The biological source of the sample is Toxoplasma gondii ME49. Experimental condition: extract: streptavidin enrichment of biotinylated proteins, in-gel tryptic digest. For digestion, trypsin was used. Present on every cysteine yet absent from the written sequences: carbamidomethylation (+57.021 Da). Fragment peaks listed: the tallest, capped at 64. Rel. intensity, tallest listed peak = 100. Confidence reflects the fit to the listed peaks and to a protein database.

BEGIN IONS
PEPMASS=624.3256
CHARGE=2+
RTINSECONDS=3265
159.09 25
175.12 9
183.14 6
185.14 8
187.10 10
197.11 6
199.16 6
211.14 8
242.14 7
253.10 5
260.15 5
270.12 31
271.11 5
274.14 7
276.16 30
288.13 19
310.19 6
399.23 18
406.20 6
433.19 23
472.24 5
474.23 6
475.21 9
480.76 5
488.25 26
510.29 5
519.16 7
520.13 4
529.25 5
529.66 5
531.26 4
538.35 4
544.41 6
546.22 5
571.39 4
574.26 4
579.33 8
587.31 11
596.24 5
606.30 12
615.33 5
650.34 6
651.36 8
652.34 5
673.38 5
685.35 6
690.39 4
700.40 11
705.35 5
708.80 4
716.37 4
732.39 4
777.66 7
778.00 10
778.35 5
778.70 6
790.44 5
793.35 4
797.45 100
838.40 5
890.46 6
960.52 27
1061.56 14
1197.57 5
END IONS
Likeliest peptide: WTYPLVPDTR
Posterior probability: 99%
Mods: none
Calculated mass: 1246.6346 Da
Explained intensity: 54%
Protein's organism: Toxoplasma gondii
Observed mass: 1246.637 Da
Stretches of unproven order: P7-D8
Annotated peaks: y7 = 797.45, b2-H2O = 270.12, y2 = 276.16, y8 = 960.52, y4 = 488.25, W immonium = 159.09, b3-H2O = 433.19, b2 = 288.13, y7²⁺ = 399.23, y9 = 1061.56, y6 = 700.40, y5 = 587.31, y1 = 175.12, y8²⁺ = 480.76